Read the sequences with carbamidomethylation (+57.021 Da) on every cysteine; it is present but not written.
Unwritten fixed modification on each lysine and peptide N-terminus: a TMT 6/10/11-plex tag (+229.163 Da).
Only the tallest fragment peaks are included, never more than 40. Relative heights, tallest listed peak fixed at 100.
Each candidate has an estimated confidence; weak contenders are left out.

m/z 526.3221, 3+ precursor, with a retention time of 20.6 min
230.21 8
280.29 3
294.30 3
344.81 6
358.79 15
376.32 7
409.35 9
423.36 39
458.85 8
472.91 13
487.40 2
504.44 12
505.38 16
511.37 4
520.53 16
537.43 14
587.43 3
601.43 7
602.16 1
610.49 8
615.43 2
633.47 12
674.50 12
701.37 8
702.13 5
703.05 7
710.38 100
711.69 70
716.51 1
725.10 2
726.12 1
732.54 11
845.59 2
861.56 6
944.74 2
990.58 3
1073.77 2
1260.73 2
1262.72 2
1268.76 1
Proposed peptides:
- KEEVEQK (prob. 0.99)
Modified residues: only the fixed ones; Theoretical neutral mass: 1575.9441 Da; Explained intensity: 38%; Source protein: Kinesin-like protein KIF15 (KIF15, Q9NS87); Taxon: Homo sapiens; Precursor neutral mass: 1575.944 Da
Assigned peaks:
b1 2+	294.30
b2 2+	358.79
y1	376.32
b3 2+	423.36
b4 2+	472.91
y2	504.44
p-H2O 3+	520.53
b5 2+	537.43
b1	587.43
b6 2+	601.43
y3-H2O	615.43
y3	633.47
b2	716.51
y4	732.54
b3	845.59
y5	861.56
b4	944.74
y6	990.58
b5	1073.77

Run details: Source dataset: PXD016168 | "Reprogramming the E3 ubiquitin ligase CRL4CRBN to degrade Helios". Species of origin: Homo sapiens. Recorded for this sample: run type: fraction series; strain: Jurkat; material: cells; health: T-cell acute lymphoblastic leukemia cell line; time: 4 hours; tmt channels: vehicle (DMSO) x3, ALV1 1 µM, ALV2 1 µM; fraction: 15. Digestion: trypsin. Acquisition: CID on Orbitrap Fusion Lumos. Low-resolution MS/MS; allow 0.5 m/z on fragment masses.